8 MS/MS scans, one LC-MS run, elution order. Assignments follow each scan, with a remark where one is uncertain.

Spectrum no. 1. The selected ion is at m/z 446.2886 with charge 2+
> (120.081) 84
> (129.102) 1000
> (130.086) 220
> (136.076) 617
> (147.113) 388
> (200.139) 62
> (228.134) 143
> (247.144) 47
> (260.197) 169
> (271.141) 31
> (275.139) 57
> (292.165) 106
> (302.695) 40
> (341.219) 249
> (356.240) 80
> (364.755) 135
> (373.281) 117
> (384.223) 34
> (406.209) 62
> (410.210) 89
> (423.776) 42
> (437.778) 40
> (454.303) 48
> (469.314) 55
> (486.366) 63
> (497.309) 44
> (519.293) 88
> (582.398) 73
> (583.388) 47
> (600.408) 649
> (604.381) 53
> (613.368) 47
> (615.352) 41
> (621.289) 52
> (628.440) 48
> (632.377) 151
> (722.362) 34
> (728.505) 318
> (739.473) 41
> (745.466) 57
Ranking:
1. YKNILIK (confidence 0.90)
Measured neutral mass: 890.563 Da
Peak assignments:
y1-H2O 129.102
y5 600.408
immonium Y 136.076
y1 147.113
y6 728.505
int. NIL 341.219
y1-NH3 130.086
y2 260.197
b5 632.377
int. NI 228.134
y6 2+ 364.755
y3 373.281
b2 292.165
b4 519.293
y6-NH3 2+ 356.240
y4 486.366
int. NI-CO 200.139
b3 406.209
b2-NH3 275.139
b6 745.466
int. KNIL 469.314
a5 604.381
int. NILI 454.303
b5-NH3 615.352
precursor-NH3 2+ 437.778

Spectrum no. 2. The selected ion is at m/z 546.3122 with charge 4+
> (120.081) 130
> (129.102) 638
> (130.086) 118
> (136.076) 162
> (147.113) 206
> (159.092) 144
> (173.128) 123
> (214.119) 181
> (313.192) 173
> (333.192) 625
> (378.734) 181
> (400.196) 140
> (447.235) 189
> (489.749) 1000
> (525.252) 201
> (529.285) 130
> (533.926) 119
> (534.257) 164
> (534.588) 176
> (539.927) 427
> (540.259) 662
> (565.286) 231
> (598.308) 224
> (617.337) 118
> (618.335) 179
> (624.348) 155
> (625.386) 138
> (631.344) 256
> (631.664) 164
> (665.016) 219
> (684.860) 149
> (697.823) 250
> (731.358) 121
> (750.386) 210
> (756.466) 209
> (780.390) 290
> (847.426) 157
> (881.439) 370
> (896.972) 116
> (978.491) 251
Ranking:
1. KAPGVVYREPVTEPLQTGIK (confidence 0.60)
Measured neutral mass: 2181.220 Da
Peak assignments:
y1-H2O 129.102
y7 756.466
y1 147.113
y7 2+ 378.734
immonium Y 136.076
y1-NH3 130.086

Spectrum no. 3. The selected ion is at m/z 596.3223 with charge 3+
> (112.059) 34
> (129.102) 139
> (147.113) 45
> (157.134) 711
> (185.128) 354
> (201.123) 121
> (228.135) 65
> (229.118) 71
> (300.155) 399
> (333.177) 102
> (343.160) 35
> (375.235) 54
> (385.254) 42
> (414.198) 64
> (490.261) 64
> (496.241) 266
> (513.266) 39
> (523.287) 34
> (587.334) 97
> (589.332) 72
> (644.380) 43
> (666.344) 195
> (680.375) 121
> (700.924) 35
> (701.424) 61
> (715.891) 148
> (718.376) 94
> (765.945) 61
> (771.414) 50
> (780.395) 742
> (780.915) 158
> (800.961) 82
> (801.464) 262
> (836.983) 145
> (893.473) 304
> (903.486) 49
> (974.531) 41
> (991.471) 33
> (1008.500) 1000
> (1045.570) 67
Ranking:
1. GGIEAWKAAGKEVDSLR (confidence 0.90)
Protein match: Beta-lactamase domain protein (Celly_2208, F0RFQ4)
Measured neutral mass: 1785.945 Da
Peak assignments:
y13 2+ 715.891
y12 2+ 680.375
y11 2+ 587.334
y6 718.376
y5 589.332
y10 1045.570
b3 228.135
y4 490.261
y3 375.235
y14-H2O 2+ 771.414
y8 903.486
y9 974.531
y10 2+ 523.287
Probably mixed in: ALDINAVYGEK (2+), giving y1 147.113, b2 185.128, b3 300.155, y3 333.177, y4 496.241, y6 666.344, y7 780.395, y8 893.473, y9 1008.500

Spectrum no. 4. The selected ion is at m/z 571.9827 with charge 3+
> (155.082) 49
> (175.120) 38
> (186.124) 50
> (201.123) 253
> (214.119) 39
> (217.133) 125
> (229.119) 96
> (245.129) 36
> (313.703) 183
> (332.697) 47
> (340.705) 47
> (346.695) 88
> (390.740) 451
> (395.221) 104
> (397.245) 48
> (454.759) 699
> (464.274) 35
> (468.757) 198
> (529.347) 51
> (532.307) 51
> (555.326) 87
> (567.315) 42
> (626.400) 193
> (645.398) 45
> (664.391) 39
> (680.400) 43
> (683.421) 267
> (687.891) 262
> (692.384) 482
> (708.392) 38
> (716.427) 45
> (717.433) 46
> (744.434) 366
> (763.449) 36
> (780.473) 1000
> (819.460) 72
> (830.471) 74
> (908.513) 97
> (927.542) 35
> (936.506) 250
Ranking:
1. NKLWENVNALQSGLK (confidence 0.90)
Protein match: 8-amino-7-oxononanoate synthase (Celly_2722, F0RAH6)
Measured neutral mass: 1712.926 Da
Peak assignments:
y8 830.471
y5 532.307
y6 645.398
y7 716.427

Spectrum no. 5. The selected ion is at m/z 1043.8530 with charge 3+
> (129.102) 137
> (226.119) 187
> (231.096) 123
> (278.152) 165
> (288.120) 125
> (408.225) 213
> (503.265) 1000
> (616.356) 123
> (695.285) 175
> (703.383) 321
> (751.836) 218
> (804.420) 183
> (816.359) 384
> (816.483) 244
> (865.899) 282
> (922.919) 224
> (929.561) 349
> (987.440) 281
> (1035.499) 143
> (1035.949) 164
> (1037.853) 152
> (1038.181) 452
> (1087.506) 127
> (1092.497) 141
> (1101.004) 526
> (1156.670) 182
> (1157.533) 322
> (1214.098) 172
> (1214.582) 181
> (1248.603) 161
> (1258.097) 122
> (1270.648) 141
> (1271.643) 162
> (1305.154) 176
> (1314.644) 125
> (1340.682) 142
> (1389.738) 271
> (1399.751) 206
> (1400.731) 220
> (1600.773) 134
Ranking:
1. TEGYC[+71.0371]DALRDHGLEVNENLILSLPQMK (confidence 0.90)
Protein match: Transcriptional regulator, LacI family (Celly_0843, F0RCY8)
Measured neutral mass: 3128.537 Da
Peak assignments:
y4 503.265
b19 2+ 1101.004
precursor-NH3 3+ 1038.181
b14 2+ 816.359
y8 929.561
b20 2+ 1157.533
y6 703.383
b15 2+ 865.899
b17 2+ 987.440
b16 2+ 922.919
b13 2+ 751.836
y12 1399.751
int. PQ 226.119
y10 1156.670
b23-H2O 2+ 1305.154
b12 2+ 695.285
b21 2+ 1214.098
y2 278.152
b18-NH3 2+ 1035.949
b22-H2O 2+ 1248.603
precursor-H2O 3+ 1037.853
b19-NH3 2+ 1092.497
y1-H2O 129.102
b3 288.120
b2 231.096
y5 616.356

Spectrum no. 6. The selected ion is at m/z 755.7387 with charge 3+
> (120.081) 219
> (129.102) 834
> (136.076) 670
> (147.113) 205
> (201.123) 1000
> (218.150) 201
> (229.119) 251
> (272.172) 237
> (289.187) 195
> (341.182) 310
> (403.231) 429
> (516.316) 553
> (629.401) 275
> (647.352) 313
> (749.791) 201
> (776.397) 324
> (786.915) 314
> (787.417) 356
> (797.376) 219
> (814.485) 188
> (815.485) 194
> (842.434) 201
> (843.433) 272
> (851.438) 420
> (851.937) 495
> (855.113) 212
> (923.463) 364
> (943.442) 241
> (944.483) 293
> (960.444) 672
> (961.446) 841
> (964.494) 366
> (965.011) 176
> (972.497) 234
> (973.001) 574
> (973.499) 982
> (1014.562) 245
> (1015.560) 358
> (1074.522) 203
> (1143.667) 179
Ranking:
1. VTVNFIKNEPSLFEFVEPR (confidence 0.90)
Protein match: Pyruvate carboxylase (Celly_0558, F0RAK0)
Measured neutral mass: 2264.194 Da
Peak assignments:
b2 201.123
y7 923.463
y6 776.397
y5 647.352
y2 272.172
immonium F 120.081
Probably mixed in: DLNNPDKYIGSVENWEKAENAIINAAK (4+), giving y1 147.113, y2 218.150, b2 229.119, y3 289.187, y4 403.231, y5 516.316, y6 629.401, b7 797.376, b8 960.444, y10 1014.562

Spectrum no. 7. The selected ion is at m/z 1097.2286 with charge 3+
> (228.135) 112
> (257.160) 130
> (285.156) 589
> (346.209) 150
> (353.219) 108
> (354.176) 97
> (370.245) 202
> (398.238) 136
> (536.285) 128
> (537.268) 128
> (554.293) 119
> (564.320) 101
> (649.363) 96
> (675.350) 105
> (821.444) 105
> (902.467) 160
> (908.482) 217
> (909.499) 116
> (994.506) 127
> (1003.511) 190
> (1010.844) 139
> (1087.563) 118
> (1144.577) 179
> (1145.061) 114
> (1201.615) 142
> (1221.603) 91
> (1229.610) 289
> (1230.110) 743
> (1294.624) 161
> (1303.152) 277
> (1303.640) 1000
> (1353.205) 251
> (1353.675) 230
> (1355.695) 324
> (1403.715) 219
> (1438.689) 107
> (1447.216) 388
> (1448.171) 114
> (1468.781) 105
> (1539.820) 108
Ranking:
1. INGLSTVFGNNSVDNAFAIGNYISKEFAAQK (confidence 0.90)
Protein match: Inosine/uridine-preferring nucleoside hydrolase (Celly_1373, F0RHT6)
Measured neutral mass: 3288.664 Da
Peak assignments:
b13 1303.640
y23 2+ 13C 1230.110
b3 285.156
y12 1355.695
y23 2+ 1229.610
y24 2+ 1303.152
y8 908.482
a4 370.245
b10 1003.511
y24-NH3 2+ 1294.624
y3 346.209
b4 398.238
a3 257.160
b2 228.135
y14 1539.820
y13 1468.781
y7 821.444
y6-H2O 675.350
y5 564.320

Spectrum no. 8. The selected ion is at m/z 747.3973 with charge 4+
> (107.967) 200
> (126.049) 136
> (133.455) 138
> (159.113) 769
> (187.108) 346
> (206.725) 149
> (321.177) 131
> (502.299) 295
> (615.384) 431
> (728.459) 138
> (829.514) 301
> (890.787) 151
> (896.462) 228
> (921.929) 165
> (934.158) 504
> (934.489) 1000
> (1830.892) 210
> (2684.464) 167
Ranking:
1. SVLEQDSEDLAKRTDLEVETILEVVR (confidence 0.60)
Measured neutral mass: 2985.560 Da
Peak assignments:
y24 3+ 13C 934.489
a2 159.113
y24 3+ 934.158
y5 615.384
b2 187.108
y7 829.514
y4 502.299
y23 3+ 896.462

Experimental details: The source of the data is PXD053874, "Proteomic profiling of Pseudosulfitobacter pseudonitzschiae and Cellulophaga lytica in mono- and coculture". Species listed for the study: Cellulophaga lytica and Pseudosulfitobacter pseudonitzschiae. Sample details: material: cells from agar colonies; medium: RMAR agar (1.2% agar). Peptides were generated by digestion with trypsin. These are HCD spectra acquired on Orbitrap Exploris 480.